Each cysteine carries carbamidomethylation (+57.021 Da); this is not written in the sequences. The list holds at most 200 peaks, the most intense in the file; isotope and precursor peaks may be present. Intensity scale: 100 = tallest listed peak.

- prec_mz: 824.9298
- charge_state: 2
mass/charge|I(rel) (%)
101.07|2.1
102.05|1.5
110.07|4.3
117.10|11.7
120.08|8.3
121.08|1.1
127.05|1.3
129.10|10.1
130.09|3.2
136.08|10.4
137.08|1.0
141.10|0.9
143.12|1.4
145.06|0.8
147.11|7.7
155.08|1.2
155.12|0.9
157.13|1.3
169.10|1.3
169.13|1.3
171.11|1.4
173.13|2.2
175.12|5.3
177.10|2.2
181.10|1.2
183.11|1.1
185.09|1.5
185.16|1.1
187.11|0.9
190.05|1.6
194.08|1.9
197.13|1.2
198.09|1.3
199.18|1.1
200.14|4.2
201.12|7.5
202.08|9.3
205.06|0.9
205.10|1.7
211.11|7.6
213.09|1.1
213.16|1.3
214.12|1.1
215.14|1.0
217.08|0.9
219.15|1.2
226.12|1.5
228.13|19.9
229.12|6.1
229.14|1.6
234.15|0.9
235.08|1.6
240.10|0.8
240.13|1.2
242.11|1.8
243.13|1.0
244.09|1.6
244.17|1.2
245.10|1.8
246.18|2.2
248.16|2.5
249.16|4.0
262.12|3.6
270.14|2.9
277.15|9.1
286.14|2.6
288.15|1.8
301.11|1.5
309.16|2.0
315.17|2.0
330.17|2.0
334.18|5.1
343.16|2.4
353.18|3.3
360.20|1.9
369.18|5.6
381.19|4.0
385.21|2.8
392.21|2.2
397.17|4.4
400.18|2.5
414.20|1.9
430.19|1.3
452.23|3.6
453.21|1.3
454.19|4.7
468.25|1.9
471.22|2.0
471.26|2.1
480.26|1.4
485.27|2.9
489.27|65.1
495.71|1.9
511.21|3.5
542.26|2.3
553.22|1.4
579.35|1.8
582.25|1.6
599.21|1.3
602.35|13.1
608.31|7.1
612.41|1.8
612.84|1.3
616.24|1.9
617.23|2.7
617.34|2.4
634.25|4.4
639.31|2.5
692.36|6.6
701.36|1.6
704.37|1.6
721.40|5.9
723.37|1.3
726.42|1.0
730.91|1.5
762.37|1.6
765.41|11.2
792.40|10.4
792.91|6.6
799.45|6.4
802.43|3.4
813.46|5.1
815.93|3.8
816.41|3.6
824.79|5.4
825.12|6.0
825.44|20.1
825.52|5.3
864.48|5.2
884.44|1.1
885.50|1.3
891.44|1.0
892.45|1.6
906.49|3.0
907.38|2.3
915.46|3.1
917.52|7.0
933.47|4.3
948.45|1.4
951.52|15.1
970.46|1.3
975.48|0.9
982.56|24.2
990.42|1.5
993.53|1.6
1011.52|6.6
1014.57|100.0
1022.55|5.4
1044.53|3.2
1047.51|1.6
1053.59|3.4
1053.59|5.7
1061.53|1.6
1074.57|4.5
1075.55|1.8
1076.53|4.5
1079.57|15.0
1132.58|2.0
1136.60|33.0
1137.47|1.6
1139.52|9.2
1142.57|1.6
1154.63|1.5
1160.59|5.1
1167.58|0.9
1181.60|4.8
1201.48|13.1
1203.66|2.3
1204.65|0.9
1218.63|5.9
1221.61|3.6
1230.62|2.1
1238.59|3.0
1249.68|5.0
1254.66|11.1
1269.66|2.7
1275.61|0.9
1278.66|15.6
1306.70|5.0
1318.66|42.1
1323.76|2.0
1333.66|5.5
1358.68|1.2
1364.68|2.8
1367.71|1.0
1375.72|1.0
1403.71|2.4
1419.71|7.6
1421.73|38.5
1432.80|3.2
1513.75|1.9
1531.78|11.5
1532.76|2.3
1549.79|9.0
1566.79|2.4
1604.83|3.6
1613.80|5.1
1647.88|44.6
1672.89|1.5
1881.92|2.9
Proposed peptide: VQN(deam)GLGGASVYLPGSTK
ID confidence: 99%
Mods: deamidation on N3; Chemical formula: C72H117N19O25; Theoretical neutral mass: 1647.8468 Da; Precursor mass error: -1.1 ppm; Share of listed intensity explained: 32%; Bond coverage: 15 of 16; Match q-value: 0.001; Order not fixed by the main ion series: G14-S15
Peak annotations: Imm-Q = 101.07 | y1-H2O = 129.10 | y1-NH3 = 130.09 | Imm-Y = 136.08 | Imm-Y 13C = 137.08 | y1 = 147.11 | a2 = 200.14 | b2-NH3 = 211.11 | b2 = 228.13 | b2 13C = 229.14 | int PGS = 242.11 | y2 = 248.16 | int N(deam)GL = 286.14 | int QN(deam)G = 301.11 | a3 = 315.17 | b3 = 343.16 | y4 = 392.21 | b4 = 400.18 | int QN(deam)GL = 414.20 | y5-H2O = 471.26 | y5 = 489.27 | y6 = 602.35 | y7 = 765.41 | parent-H2O^2+ = 815.93 | y8 = 864.48 | b10 = 884.44 | y9 = 951.52 | y10 = 1022.55 | b11 = 1047.51 | y11 = 1079.57 | y12 = 1136.60 | b12 = 1160.59 | y13 = 1249.68 | y14 = 1306.70 | y15-H2O = 1403.71 | y15 = 1421.73 | y16-H2O = 1531.78 | y16-NH3 = 1532.76 | y16 = 1549.79

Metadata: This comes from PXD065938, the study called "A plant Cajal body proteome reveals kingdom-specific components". In terms of species, the sample is from Nicotiana benthamiana. Recorded for this sample: material: leaf nuclear fractions and isolated Cajal bodies; extract: fluorescence-activated sorted nuclei and particles, crosslink reversed; method: label-free, Orbitrap Exploris 480, top20 HCD; pooled peak list. Protein cleavage by trypsin. Note that fragments of known charge are reported as if singly charged.